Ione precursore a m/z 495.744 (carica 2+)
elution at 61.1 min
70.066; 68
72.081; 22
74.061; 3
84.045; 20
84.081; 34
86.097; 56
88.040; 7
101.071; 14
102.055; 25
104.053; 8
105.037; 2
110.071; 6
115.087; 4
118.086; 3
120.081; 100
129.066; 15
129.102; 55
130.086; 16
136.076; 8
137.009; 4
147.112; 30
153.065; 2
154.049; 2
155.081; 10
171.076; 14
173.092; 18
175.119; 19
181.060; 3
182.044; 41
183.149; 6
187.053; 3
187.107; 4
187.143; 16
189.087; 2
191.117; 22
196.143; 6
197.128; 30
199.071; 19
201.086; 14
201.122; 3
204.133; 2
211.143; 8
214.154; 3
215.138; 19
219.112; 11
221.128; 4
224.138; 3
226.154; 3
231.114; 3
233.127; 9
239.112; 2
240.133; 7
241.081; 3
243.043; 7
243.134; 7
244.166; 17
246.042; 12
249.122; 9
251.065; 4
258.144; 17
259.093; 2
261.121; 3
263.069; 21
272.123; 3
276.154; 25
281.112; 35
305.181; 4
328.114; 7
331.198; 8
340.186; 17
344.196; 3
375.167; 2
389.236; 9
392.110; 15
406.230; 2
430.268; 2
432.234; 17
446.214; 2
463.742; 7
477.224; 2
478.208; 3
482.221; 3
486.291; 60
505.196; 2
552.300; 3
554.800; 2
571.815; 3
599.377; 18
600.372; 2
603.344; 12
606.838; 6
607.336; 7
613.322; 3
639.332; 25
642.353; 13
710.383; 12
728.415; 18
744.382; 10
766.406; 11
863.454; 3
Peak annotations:
147.11 → y1
276.15 → y2
389.24 → y3
486.29 → y4
599.38 → y5
728.42 → y6
263.07 → b2
392.11 → b3
505.20 → b4
129.10 → y1-H2O
130.09 → y1-NH3
258.14 → y2-H2O
199.07 → b2-CH4SO
328.11 → b3-CH4SO
88.04 → a1
463.74 → parent-CH4SO^2
340.19 → int. ELP
70.07 → Imm-P
84.05 → Imm-E-H2O
84.08 → Imm-K-NH3
86.10 → Imm-L/I
102.06 → Imm-E
104.05 → Imm-M
Rank 1: DM(+15.99)ELPIEK
Match probability: 99%
Other possibilities: none found
PTMs: oxidation on M2
Chemical formula: C42H71N9O16S
Calculated monoisotopic mass: 989.4739 Da
Cleavages seen: 6 of 7
Precursor neutral mass: 989.473 Da
Order taken from the database: D1-M2
Another precursor seems to contribute: GAPYNALTGK (2+), giving b2 129.07, y2 204.13, y3 305.18, y6 603.34, y7 766.41, y8 863.45

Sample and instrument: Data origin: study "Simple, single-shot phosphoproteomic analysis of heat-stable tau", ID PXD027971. Species in the dataset: Macaca mulatta and Rattus norvegicus. Recorded for this sample: material: dorsolateral prefrontal cortex; time: 19.5 years of age; age group: aged, low tau phosphorylation; extract: heat-stable fraction, total lysate (unenriched). Proteolytic enzyme: trypsin. The instrument used was Q Exactive.